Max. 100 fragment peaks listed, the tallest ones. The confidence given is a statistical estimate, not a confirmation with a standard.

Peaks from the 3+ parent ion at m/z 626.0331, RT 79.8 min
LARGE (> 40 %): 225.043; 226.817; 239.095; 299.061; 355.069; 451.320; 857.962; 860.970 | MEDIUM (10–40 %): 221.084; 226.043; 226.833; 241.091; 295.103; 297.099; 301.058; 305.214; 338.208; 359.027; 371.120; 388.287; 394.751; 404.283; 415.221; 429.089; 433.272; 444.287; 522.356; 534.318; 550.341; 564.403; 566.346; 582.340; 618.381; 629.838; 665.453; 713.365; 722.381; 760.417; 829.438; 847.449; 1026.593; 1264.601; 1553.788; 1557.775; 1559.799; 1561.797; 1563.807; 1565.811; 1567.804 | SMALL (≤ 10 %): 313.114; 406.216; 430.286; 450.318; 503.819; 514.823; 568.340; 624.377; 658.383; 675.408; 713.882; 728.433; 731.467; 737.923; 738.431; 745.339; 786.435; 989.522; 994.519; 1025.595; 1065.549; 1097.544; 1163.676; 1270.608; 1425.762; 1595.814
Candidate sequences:
- [+304.2071]-RVDLVFEFDK[+304.2071] (0.90)
Modifications: a TMTpro tag on the N-terminus and a TMTpro tag on K10
Precursor mass error: +1.2 ppm
Intensity explained: 15%
Source protein: Outer membrane protein assembly factor BamA (Bd1493, Q6MMX9)
Location: 360-369
Taxon: Bdellovibrio bacteriovorus
Assigned peaks:
451.32,y1
338.21,b3^2+
566.35,y2
305.21,cleaved tag
582.34,b7^2+
394.75,b4^2+
444.29,b5^2+
675.41,b3
1425.76,b9
989.52,y5
1163.68,b7
658.38,b3-NH3

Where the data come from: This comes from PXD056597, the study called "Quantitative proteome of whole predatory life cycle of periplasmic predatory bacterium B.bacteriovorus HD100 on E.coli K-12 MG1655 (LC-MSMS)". Organism of origin: Bdellovibrio bacteriovorus HD100. Recorded for this sample: strain: HD100 and K-12 MG1655; material: cell pellet; genotype: wild type; medium: Ca/HEPES buffer. Enzyme: trypsin. Acquired on Orbitrap Fusion Lumos.